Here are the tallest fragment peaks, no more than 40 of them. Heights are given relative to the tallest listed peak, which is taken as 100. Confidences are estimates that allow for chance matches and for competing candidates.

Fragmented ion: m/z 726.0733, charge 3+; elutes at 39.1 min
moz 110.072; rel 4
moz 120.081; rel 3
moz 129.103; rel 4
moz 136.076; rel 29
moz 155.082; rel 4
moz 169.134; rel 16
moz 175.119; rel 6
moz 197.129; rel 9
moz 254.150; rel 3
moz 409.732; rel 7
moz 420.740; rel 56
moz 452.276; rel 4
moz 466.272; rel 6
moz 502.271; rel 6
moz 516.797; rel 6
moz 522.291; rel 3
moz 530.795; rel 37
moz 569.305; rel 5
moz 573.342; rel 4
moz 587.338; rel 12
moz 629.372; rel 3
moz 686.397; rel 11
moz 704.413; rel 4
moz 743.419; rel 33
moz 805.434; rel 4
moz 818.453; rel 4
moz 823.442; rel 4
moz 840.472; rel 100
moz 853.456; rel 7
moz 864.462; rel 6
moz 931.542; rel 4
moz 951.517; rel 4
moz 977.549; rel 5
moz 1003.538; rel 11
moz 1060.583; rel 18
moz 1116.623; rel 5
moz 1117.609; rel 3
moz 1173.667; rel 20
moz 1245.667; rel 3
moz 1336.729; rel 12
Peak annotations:
y1+ +R 175.119
y6+ 629.372
y7+ +G 686.397
y8+ +G 743.419
y9+ +P 840.472
y9++ 420.740
y10+ +Y 1003.538
y10++ 502.271
y11+ +L 1116.623
y12+ +E 1245.667
y15++ +HNL 805.434
b2+ +PV 197.129
b3+ +G 254.150
b7+ 704.413
b8+ +N 818.453
b8++ 409.732
b9+ +L 931.542
b9++ 466.272
b10+ +E 1060.583
b10++ 530.795
b11+ +L 1173.667
b11++ 587.338
b12+ +Y 1336.729
y9-NH3+ 823.442
a2+ 169.134
internal PG 155.082
imm. H 110.072
imm. Y 136.076
Assignment: PVGTLVHNLELYPGGGGQLVR, probability 99%
Elemental formula: C98H158N28O28 | Calculated monoisotopic mass: 2175.1800 Da | Error: +8.3 ppm | Bond coverage: 13 of 20 | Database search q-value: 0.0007 | Precursor neutral mass: 2175.198 Da

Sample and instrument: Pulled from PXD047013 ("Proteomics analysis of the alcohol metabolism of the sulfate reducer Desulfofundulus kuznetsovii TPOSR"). Taxonomy: Desulfofundulus sp. TPOSR. Recorded for this sample: strain: TPOSR (DSM 110707); genome: GCF_011393055.1; material: cells; treatment: lactate (20 mM) as electron donor; time: mid-exponential phase. Digest: trypsin. Data were collected with HCD fragmentation on Orbitrap Exploris 480.